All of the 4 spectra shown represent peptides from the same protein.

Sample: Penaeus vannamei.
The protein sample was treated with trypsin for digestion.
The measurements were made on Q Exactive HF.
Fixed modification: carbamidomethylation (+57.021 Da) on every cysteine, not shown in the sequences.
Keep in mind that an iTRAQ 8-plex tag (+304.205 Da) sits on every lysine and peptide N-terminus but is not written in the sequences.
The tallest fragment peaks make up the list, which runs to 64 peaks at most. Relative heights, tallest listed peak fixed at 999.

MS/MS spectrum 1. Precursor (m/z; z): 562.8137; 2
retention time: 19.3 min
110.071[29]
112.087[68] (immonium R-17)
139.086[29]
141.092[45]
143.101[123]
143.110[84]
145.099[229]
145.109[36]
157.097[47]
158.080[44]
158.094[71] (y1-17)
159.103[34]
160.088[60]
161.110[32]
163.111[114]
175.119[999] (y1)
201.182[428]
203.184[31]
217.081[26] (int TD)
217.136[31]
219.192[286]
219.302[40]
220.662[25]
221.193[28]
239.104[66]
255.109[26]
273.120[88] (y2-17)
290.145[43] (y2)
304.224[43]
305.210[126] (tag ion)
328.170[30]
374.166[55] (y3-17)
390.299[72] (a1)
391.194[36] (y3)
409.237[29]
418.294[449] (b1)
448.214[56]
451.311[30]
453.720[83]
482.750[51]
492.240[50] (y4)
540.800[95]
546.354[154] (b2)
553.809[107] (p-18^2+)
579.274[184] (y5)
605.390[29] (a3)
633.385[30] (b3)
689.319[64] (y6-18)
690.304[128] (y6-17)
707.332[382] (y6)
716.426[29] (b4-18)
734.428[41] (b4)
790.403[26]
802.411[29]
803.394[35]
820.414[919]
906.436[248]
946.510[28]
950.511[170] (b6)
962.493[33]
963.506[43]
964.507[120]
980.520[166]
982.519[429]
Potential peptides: {"LQSTTDR": "near certain"}

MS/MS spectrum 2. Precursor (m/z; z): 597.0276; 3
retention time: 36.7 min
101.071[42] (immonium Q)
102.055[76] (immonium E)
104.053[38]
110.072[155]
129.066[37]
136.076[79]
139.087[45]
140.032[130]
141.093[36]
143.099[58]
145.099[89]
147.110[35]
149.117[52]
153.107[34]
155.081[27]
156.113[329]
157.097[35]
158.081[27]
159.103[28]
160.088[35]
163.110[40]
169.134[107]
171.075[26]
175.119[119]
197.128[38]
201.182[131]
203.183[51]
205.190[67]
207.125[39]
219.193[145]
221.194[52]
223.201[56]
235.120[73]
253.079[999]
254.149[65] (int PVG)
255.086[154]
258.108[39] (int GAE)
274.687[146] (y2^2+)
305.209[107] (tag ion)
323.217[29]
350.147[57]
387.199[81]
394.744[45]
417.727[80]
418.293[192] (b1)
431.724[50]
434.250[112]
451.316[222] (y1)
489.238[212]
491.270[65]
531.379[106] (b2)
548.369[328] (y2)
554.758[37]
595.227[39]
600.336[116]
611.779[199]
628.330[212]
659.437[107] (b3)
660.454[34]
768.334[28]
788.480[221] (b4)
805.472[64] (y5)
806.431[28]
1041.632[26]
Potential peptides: {"ILQEPVGAEPK": "near certain"}

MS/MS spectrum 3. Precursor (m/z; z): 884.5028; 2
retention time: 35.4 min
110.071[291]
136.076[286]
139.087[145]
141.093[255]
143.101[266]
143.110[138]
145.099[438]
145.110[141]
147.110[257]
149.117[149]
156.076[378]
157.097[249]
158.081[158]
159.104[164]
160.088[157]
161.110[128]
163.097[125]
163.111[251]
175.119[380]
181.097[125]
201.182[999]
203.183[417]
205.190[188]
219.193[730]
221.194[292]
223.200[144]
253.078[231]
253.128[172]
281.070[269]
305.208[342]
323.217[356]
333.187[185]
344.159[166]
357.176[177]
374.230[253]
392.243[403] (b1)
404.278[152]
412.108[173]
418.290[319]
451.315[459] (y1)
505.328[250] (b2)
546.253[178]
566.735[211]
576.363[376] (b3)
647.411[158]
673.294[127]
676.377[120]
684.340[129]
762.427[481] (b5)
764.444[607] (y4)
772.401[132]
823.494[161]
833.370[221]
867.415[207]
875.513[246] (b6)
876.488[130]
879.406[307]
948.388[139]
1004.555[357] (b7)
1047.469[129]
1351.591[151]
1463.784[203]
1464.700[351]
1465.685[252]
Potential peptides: {"SLAADLEPSEK": "near certain"}

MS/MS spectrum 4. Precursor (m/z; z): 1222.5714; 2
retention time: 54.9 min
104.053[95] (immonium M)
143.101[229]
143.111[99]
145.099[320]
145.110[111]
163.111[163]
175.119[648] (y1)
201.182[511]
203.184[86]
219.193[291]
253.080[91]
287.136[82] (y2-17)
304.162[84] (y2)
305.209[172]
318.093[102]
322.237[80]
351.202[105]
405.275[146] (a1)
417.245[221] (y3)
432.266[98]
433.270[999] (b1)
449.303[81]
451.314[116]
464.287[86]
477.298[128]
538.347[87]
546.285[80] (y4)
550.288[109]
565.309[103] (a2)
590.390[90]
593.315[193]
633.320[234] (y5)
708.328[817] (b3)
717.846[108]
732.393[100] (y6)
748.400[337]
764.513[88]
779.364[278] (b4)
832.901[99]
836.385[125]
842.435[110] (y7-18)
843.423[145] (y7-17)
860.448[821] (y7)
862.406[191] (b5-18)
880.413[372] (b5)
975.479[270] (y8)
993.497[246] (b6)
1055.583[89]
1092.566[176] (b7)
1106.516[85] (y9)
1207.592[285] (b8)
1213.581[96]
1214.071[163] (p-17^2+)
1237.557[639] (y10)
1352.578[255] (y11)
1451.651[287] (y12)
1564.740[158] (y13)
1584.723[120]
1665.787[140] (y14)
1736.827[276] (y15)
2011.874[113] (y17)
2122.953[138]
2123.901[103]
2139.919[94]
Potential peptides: {"QCDATIVDMMDQVSEIER": "near certain"}

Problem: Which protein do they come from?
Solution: Dystonin (C7M84_001424, A0A423TTR8).